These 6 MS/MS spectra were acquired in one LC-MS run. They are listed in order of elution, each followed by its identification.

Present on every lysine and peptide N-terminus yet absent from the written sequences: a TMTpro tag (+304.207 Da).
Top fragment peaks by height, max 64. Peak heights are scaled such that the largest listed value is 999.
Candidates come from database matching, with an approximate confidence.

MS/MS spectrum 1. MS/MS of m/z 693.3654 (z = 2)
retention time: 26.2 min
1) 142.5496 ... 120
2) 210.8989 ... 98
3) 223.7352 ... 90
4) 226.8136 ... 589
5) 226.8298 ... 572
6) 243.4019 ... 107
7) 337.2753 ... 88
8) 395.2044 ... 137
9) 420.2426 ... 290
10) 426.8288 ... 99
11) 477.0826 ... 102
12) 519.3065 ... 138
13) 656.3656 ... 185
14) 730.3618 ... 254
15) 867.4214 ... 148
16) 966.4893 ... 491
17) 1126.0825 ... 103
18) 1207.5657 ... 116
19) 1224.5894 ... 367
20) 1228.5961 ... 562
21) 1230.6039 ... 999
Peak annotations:
395.2044  y3
730.3618  y6
867.4214  y7
966.4893  y8
420.2426  b1
519.3065  b2
656.3656  b3
Rank 1: DVHPTHYGR
Posterior probability: 0.99

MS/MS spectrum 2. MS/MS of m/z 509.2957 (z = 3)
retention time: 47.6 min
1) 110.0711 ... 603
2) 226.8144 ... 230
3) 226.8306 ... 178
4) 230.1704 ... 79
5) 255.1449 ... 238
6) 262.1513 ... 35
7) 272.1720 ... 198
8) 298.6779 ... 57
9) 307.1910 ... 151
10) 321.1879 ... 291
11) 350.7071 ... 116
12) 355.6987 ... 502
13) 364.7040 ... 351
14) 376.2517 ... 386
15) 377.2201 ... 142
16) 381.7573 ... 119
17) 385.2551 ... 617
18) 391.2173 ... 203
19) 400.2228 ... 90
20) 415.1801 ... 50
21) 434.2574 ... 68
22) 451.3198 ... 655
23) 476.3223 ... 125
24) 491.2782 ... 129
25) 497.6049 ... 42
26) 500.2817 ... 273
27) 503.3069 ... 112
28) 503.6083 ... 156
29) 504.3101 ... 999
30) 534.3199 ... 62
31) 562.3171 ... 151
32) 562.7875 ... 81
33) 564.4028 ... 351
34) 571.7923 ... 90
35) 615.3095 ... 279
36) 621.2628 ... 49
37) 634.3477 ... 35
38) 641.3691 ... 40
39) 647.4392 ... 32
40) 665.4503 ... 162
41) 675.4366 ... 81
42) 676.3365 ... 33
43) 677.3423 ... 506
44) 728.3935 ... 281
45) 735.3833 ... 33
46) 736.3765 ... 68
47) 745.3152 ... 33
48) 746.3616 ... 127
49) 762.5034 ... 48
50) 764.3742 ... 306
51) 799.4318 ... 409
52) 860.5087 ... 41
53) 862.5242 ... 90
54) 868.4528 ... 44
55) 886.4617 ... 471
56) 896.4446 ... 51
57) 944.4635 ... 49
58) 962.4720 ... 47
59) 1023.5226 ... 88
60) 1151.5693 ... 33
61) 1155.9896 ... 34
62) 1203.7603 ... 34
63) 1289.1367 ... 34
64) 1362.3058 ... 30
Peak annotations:
451.3198  y1
564.4028  y2
665.4503  y3
762.5034  y4
381.7573  y4(2+)
434.2574  b1
491.2782  b2
562.3171  b3
677.3423  b4
764.3742  b5
962.4720  b7
647.4392  y3-18
746.3616  b5-18
944.4635  b7-18
534.3199  a3
736.3765  a5
Rank 1: EGADSPTLK
Posterior probability: 0.99
Looks chimeric with: AQHSALDDIPR [z=3] - y2 272.1720, y3 385.2551, y4 500.2817, b2 504.3101, y5 615.3095, b3 641.3691, y6 728.3935, y7 799.4318, y8 886.4617, y9 1023.5226

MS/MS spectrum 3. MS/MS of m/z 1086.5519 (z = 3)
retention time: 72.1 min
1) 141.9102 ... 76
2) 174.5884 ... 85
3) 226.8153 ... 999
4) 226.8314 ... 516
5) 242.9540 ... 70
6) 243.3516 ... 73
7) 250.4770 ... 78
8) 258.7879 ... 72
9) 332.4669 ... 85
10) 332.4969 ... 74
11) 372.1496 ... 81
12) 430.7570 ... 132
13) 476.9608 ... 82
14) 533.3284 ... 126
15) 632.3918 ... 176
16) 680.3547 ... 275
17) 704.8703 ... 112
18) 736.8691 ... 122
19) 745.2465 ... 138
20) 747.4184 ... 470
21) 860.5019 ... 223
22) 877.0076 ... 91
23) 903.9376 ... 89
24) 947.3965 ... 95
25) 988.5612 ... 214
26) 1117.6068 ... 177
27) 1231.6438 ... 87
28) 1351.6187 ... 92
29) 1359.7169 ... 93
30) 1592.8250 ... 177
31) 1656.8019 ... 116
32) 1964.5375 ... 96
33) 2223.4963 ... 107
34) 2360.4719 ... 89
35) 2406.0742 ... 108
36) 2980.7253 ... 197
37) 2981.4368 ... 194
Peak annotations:
736.8691  y13(2+)
1656.8019  y15
533.3284  b2
632.3918  b3
747.4184  b4
860.5019  b5
988.5612  b6
1117.6068  b7
1231.6438  b8
1359.7169  b9
704.8703  y13-64(2+)
372.1496  int. QEN
Rank 1: EVVDLQENQIEPSPVLGNEHAM[+15.9949]SFVR
Posterior probability: 0.90

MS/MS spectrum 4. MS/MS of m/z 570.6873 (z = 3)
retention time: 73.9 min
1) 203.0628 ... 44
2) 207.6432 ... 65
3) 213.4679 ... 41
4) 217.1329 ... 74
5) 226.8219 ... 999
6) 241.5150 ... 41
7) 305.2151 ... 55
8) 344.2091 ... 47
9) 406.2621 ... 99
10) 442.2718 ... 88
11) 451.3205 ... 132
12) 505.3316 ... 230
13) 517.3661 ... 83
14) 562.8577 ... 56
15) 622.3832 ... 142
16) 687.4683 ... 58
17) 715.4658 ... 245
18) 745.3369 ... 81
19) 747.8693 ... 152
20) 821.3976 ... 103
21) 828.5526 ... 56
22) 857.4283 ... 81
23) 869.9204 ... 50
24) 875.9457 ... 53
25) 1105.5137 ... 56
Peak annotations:
451.3205  y1
622.3832  y3
406.2621  b1
505.3316  b2
715.4658  b4
828.5526  b5
687.4683  a4
305.2151  intact tag
Rank 1: TVPIIM[+15.9949]INGK
Posterior probability: 0.99

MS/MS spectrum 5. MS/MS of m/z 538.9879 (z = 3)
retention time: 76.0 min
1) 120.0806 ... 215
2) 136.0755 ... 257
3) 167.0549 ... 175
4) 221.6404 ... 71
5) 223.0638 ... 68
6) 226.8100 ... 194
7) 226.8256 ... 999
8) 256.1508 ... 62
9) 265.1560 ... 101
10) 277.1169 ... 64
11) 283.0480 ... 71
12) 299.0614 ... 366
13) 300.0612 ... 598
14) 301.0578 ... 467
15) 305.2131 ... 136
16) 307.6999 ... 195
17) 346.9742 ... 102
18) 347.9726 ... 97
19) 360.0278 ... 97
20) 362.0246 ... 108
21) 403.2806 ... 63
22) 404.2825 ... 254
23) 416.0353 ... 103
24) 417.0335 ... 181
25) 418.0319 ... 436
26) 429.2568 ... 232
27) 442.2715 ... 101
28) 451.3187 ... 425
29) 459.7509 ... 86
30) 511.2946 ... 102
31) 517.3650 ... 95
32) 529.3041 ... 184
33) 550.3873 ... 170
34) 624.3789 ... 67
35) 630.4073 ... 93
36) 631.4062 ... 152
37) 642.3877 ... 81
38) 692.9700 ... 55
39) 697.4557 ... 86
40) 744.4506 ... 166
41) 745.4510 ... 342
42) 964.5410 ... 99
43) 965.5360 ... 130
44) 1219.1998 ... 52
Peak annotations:
451.3187  y1
550.3873  y2
697.4557  y3
442.2715  b1
221.6404  b1(2+)
529.3041  b2
265.1560  b2(2+)
642.3877  b3
459.7509  b5(2+)
511.2946  b2-18
256.1508  b2-18(2+)
624.3789  b3-18
120.0806  imm. F
305.2131  intact tag
Rank 1: HSIFEFVK
Posterior probability: 0.99

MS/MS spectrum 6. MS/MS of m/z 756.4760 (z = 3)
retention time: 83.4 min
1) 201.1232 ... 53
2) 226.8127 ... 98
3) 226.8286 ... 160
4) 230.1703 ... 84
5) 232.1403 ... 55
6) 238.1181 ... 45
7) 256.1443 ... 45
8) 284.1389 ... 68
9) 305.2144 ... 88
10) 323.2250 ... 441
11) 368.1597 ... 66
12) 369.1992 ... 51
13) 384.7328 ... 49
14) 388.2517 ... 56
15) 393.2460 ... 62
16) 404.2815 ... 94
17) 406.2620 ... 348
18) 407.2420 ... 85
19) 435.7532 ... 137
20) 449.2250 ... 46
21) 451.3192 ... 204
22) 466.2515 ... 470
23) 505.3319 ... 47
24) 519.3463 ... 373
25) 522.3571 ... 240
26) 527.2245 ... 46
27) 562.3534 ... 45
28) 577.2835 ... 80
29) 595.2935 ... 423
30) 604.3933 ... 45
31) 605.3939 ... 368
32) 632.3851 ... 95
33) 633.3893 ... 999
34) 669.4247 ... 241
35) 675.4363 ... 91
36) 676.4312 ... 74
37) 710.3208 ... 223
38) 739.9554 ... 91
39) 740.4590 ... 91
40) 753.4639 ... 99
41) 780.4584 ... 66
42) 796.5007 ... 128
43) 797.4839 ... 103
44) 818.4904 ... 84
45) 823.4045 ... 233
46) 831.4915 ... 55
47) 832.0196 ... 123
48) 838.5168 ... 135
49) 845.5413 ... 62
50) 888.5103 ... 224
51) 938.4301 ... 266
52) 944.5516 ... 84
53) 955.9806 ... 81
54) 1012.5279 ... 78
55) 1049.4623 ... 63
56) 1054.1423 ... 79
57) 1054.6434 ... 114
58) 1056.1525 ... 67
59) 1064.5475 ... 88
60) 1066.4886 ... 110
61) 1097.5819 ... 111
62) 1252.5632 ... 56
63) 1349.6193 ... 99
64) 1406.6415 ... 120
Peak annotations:
451.3192  y1
605.3939  y3
676.4312  y4
404.2815  b1
604.3933  b3
818.4904  b5
739.9554  b8(2+)
796.5007  b9(2+)
832.0196  b10(2+)
305.2144  intact tag
740.4590  b8(2+) 13C
Rank 1: VSLVDLKDLAPGK
Posterior probability: 0.90

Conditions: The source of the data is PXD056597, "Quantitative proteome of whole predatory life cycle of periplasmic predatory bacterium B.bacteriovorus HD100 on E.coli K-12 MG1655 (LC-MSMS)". Taxon: Bdellovibrio bacteriovorus HD100. Sample conditions: strain: HD100 and K-12 MG1655; material: cell pellet; genotype: wild type; medium: Ca/HEPES buffer. Cleaved with trypsin. Spectra from Orbitrap Fusion Lumos.